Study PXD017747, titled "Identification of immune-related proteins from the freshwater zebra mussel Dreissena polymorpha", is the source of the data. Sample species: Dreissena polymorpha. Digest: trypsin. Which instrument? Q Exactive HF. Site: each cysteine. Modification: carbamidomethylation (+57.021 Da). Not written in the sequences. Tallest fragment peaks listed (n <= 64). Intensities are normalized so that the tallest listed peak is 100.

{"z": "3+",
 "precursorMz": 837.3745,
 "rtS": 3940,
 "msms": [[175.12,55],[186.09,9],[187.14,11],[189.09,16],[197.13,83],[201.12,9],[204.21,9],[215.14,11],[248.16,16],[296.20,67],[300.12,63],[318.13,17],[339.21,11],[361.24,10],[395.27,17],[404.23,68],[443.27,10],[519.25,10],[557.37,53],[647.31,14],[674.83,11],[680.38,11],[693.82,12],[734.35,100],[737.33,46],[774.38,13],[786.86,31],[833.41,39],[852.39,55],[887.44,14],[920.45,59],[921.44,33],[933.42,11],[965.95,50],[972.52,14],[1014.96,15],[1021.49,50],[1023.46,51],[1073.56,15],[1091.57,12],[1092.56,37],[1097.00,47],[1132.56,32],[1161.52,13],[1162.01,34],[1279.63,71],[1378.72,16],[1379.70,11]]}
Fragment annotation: none
Top hit: none found